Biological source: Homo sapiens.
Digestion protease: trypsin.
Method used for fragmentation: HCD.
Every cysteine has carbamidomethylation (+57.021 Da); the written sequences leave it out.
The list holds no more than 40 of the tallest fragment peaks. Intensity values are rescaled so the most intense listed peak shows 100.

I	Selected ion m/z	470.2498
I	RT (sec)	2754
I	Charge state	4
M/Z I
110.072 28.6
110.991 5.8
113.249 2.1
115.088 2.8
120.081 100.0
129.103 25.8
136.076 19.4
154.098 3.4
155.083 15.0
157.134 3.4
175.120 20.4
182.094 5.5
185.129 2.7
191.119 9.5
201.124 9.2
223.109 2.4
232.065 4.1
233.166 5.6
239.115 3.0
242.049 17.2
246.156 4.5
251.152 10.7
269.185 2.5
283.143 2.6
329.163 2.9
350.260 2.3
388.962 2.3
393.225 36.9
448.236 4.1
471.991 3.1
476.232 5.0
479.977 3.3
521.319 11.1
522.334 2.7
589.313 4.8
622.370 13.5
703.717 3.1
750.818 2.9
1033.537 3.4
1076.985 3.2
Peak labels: 120.081 [F immonium]; 393.225 [y3]; 110.072 [H immonium]; 175.120 [y1]; 136.076 [Y immonium]; 622.370 [y5]; 521.319 [y4]; 251.152 [int(LH)]; 182.094 [b2-H2O]; 476.232 [b4-H2O]; 589.313 [b5-H2O]; 246.156 [y2]; 1033.537 [y8]; 239.115 [int(HT)]; 329.163 [b3-H2O]
Candidates, best first: {"QAFFLHTTYFTKFAR": 0.90}
Modified residues: none; Formula: C92H128N22O21; Calculated mass: 1876.9624 Da; Matched intensity: 66%; Bonds covered: 6 of 14; Source protein: Metastasis-associated protein MTA3 (MTA3, Q9BTC8); Observed mass: 1876.970 Da; Residues the ladder does not order: Q1-T7, T8-F10